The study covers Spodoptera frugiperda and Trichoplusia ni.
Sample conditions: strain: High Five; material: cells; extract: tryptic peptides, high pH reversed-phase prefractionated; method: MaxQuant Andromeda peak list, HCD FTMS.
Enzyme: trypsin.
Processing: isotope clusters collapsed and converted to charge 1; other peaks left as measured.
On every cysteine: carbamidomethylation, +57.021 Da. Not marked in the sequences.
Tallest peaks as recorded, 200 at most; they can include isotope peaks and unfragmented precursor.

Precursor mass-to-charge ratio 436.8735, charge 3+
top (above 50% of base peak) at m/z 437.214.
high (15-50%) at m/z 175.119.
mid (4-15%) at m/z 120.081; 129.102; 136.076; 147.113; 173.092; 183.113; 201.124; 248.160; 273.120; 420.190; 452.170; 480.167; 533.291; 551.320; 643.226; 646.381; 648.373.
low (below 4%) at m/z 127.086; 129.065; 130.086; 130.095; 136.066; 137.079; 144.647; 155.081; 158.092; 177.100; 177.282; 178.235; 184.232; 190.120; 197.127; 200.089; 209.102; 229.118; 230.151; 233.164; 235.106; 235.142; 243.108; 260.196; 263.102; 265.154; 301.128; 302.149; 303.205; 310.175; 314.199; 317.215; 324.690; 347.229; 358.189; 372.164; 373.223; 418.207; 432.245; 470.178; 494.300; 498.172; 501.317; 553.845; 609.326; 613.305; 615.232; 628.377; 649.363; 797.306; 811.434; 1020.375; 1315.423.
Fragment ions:
147.113  y1
248.160  y2
347.229  y3
494.300  y4
551.320  y5
648.373  y6
324.690  y6(2+)
811.434  y7
498.172  b4
129.102  y1-H2O
130.086  y1-NH3
230.151  y2-H2O
480.167  b4-H2O
643.226  b5-H2O
797.306  b7-H2O
302.149  int PGF
120.081  imm F
136.076  imm Y
137.079  imm Y+i
Proposed sequence: ECAHYPGFVTK (confidence 99%)
Calculated mass: 1307.5969 Da | Explained intensity: 29% | Bonds covered: 7 of 10 | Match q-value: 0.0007 | Neutral mass: 1307.599 Da